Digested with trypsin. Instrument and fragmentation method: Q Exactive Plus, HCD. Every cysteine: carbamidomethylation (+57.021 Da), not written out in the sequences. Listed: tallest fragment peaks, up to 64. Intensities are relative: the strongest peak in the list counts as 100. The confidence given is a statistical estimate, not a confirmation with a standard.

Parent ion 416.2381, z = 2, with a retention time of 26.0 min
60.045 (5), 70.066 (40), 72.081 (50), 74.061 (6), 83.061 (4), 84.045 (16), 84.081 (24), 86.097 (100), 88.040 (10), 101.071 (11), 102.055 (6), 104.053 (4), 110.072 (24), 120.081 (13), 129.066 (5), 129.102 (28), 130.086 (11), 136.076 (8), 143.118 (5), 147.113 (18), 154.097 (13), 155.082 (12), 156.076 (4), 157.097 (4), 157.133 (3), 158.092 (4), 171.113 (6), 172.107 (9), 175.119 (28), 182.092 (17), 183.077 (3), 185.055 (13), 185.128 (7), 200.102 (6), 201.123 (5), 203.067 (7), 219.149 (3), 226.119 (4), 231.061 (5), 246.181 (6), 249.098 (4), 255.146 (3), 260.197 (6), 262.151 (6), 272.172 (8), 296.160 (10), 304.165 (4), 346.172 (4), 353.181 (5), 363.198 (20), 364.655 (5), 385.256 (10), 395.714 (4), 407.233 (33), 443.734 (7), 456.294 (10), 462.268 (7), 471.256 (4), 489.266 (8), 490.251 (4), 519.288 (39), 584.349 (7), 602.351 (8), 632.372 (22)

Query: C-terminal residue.
Arginine, written R.

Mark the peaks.
immonium S = 60.045, immonium V = 72.081, immonium T = 74.061, immonium Q-NH3 = 84.045, immonium L/I = 86.097, a1 = 101.071, internal GV-CO = 129.102, internal LG-CO = 143.118, internal GV = 157.097, internal AL-CO = 157.133, y1-NH3 = 158.092, internal LG = 171.113, a2 = 172.107, y1 = 175.119, b2-H2O = 182.092, b2-NH3 = 183.077, internal AL = 185.128, b2 = 200.102, internal VT = 201.123, y2 = 262.151, b3-NH3 = 296.160, y3-NH3 = 346.172, b4-NH3 = 353.181, y3 = 363.198, p-H2O^2 = 407.233, y4 = 462.268, y5 = 519.288, y6 = 632.372

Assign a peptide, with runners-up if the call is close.
1) QALGVTSR (0.99)